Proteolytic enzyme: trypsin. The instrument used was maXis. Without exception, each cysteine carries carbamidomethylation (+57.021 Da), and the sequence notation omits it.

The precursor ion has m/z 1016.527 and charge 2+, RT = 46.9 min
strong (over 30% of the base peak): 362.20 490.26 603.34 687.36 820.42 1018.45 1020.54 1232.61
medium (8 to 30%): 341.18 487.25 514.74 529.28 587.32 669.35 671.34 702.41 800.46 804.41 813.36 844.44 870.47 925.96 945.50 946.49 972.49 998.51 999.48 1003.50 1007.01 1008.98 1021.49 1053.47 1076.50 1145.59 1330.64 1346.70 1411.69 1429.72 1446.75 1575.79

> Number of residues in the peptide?
The peptide has 19 residues.

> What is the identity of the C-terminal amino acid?
K = lysine.

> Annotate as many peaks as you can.
ion	m/z
y3	362.20
y4	490.26
y5	603.34
y6	702.41
y8	945.50
y10	1145.59
y11	1232.61
y13	1446.75
y15++	844.44
b7	687.36
b8	800.46
b13	1330.64
b14	1429.72
b7-H2O	669.35
b9-NH3	870.47
b10-H2O	998.51
b14-H2O	1411.69

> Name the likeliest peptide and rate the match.
VSASLQTLSEANEVIQSQK - 0.99

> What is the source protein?
SMAD/FHA domain-containing protein (At2g45460, F4IG63), residues 334 to 352; the same sequence is also encoded elsewhere (other genes: 3).

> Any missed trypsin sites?
The peptide contains none.

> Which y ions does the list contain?
y3, y4, y5, y6, y8, y10, y11, y13 and y15.

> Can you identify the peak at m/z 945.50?
Ion: y8. m/z: 945.50. Corresponds to the last 8 residues (NEVIQSQK), charge 1+.